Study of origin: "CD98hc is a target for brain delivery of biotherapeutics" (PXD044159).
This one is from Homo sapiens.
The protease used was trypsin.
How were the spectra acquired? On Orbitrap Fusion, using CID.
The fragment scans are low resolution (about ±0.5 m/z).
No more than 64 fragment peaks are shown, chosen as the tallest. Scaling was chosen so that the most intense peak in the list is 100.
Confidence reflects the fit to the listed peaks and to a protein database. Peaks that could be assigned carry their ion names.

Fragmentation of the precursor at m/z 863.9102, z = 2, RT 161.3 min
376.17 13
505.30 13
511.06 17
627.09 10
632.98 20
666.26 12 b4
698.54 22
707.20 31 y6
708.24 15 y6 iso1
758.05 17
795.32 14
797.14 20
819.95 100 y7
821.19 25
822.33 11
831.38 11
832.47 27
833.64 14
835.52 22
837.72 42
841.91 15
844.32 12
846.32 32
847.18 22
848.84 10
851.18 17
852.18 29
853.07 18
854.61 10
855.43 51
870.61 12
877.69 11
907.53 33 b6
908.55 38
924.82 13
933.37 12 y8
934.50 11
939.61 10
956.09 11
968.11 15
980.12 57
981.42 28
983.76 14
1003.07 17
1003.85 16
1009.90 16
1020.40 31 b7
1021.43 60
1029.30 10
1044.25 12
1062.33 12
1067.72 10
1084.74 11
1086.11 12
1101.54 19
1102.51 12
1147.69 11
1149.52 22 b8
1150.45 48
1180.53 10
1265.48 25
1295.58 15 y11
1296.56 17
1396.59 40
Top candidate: [TMT6plex]-SDYAQLLEDMQNA - 98%
PTMs: a TMT 6/10/11-plex tag on the N-terminus | Elemental formula: C70[13C]4H116N17[15N]O27S | Monoisotopic mass: 1725.8083 Da | Explained intensity: 20% | Bonds covered: 6 of 12 | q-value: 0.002 | Source protein: V-type proton ATPase catalytic subunit A (ATP6V1A, P38606) | Position in protein: 599-611 | Protein's organism: Homo sapiens | Termini: one end was not made by the enzyme | Order not shown by the fragments: S1-D2, Y3-A4, D9-A13